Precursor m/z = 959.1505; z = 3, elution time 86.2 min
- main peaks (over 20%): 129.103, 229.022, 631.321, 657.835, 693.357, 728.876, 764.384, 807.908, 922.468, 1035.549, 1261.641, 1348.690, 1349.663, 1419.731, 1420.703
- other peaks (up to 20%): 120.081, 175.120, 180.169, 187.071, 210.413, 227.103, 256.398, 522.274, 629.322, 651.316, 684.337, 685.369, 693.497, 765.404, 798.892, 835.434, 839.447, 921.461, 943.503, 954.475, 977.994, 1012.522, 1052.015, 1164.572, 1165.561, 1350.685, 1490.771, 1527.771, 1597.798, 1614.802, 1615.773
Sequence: KFAERHC(cam)GILLDSSGPLASC(cam)HPIVNP
Estimated confidence: low
Lower-ranked matches: KFAERHC(cam)GILLDSSPGLASC(cam)HPIVNP, very low
Precursor neutral mass: 2874.430 Da
Assigned peaks, assuming the first:
| m/z | ion |
|---|---|
| 1261.641 | y(12) |
| 631.321 | y(12)(2+) |
| 1348.690 | y(13) |
| 1527.771 | b(13) |
| 764.384 | b(13)(2+) |
| 1614.802 | b(14) |
| 807.908 | b(14)(2+) |
| 1597.798 | b(14)-NH3 |
| 798.892 | b(14)-H2O(2+) |
| 120.081 | Imm-F |

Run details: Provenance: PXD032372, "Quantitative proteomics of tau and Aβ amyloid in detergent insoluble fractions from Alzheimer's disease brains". The material is from Homo sapiens. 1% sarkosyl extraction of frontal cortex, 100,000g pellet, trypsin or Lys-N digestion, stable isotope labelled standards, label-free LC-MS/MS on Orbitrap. Recorded for this sample: material: frontal cortex; clinical group: Alzheimer's disease. Enzyme used for proteolysis: Lys-N. Spectra were recorded on Orbitrap Eclipse using HCD fragmentation.